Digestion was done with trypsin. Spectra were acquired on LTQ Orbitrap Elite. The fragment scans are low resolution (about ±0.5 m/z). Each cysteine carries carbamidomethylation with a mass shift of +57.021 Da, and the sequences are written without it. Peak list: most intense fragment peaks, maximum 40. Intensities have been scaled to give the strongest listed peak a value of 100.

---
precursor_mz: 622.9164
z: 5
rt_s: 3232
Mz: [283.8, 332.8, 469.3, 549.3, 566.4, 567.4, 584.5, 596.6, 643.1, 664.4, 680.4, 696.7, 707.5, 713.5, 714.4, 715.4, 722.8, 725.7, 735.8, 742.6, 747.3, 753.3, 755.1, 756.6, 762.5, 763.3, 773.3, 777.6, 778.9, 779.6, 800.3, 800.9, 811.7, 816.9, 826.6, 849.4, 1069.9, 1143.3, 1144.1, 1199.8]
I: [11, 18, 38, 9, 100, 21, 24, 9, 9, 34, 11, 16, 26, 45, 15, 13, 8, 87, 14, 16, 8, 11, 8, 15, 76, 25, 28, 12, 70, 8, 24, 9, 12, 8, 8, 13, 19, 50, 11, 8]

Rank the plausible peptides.
PRPPTDICSCDDNLGRPSVFIFPPKPK
Estimated confidence: 99%
Lower-ranked matches: nothing close

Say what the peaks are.
566.4 is y5+, 725.7 is y19+++, 762.5 is b20+++, 778.9 is y20+++, 1143.3 is b20++, 713.5 is y6+, 469.3 is y4+, 664.4 is b6+, 800.3 is b21+++, 567.4 is y5+ M+1, 1069.9 is b19++, 332.8 is b6++, 696.7 is y18+++, 714.4 is y6+ M+1, 735.8 is y13++, 777.6 is b7+, 283.8 is y5++, 680.4 is b18+++, 643.1 is y17+++, 549.3 is b5+, 826.6 is y7+, 1199.8 is b21++

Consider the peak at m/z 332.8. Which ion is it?
The peak at m/z 332.8 is assigned to b6++, which represents the first 6 residues (PRPPTD), charge 2+.

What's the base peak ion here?
At m/z 566.4: y5+, corresponding to the last 5 residues (PPKPK), charge 1+.